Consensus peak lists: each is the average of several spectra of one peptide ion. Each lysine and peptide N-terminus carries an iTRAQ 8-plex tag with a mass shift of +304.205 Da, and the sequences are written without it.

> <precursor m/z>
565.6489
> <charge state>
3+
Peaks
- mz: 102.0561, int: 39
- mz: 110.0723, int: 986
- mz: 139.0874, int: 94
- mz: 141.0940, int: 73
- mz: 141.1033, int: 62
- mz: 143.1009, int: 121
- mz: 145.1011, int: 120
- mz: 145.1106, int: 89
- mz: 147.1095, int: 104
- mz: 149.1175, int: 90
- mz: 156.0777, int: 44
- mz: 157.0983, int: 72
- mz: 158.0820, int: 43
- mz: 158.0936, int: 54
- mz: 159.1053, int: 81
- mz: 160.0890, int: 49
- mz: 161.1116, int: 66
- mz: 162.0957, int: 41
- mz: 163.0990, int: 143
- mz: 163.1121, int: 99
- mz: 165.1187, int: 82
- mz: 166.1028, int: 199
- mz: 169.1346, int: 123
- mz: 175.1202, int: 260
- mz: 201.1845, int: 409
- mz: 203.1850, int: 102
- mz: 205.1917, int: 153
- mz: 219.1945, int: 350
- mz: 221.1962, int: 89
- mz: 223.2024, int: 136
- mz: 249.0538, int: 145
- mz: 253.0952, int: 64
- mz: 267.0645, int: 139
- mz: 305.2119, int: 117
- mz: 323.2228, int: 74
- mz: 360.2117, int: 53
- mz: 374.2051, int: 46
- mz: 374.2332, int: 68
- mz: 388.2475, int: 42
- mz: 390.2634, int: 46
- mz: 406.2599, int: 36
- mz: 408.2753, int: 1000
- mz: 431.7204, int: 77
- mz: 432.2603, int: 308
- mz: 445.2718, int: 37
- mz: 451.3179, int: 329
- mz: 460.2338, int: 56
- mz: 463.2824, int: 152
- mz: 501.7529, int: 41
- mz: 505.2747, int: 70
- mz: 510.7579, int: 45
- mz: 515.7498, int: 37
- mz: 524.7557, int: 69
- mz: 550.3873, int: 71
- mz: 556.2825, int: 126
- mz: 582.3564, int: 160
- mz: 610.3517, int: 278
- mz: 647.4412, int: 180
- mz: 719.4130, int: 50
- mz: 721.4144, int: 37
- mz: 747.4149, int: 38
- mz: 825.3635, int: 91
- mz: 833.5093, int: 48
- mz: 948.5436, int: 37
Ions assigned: {"y1": 451.32, "y2": 550.39, "y3": 647.44, "y5": 833.51, "y6": 948.54, "b1": 406.26, "b2": 463.28, "b3": 610.35, "b4": 747.41, "b4^2": 374.21, "b5^2": 431.72, "b6^2": 460.23, "b7^2": 524.76, "b2-H2O": 445.27, "b7-H2O^2": 515.75, "a3": 582.36, "a4": 719.41, "imm. E": 102.06, "imm. H": 110.07, "cleaved tag": 305.21}
Proposed peptide: TGFHN[Deamidated]GEPVK
Confidence in the match: 99%
Modified residues: deamidation on N5
Molecular formula: C62[13C]14H119N19[15N]2O22
Calculated mass: 1693.9249 Da
Protein match: Ribosomal protein uS12 methylthiotransferase RimO (rimO, P0AEI4)
Position in protein: 207-216
Organism: Escherichia coli
Residues the ladder does not order: none

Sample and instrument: The biological material was derived from Escherichia coli. Peptide fragmentation: HCD.